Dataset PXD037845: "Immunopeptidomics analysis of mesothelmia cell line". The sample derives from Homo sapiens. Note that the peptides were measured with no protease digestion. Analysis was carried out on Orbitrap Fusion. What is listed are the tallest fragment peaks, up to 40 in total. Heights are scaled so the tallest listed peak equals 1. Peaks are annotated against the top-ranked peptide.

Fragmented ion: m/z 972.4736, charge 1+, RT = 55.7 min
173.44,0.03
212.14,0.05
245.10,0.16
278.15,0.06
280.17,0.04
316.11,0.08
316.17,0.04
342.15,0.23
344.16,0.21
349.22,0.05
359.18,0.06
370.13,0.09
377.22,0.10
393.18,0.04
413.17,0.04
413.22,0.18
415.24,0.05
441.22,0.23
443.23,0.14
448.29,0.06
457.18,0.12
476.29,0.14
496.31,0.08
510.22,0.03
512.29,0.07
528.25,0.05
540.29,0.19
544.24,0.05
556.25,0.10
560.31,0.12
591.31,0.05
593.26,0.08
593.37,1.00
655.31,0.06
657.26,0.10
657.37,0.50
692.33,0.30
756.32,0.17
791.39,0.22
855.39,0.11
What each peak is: 560.31 [y5], 657.37 [y6 +P], 316.11 [b3 +AED], 413.17 [b4 +P], 510.22 [b5 +P], 657.26 [b6 +M(ox)], 756.32 [b7 +V], 855.39 [b8 +V], 496.31 [y5-CH4SO], 593.37 [y6-CH4SO], 593.26 [b6-CH4SO], 692.33 [b7-CH4SO], 791.39 [b8-CH4SO], 342.15 [internal-PPM(ox)], 344.16 [internal-PM(ox)V], 441.22 [internal-PPM(ox)V], 443.23 [internal-PM(ox)VV], 457.18 [internal-DPPM(ox)], 540.29 [internal-PPM(ox)VV]
Proposed sequence: AEDPPM(ox)VVV 99%
Modifications: oxidation on M6
Calculated monoisotopic mass: 971.4634 Da
Precursor error: +3.0 ppm
Matched intensity: 72%
Bond coverage: 6 of 8
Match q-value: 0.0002
Protein match: Ras GTPase-activating-like protein IQGAP1 (IQGAP1, P46940)
Observed mass: 971.466 Da
Order not shown by the fragments: A1-D3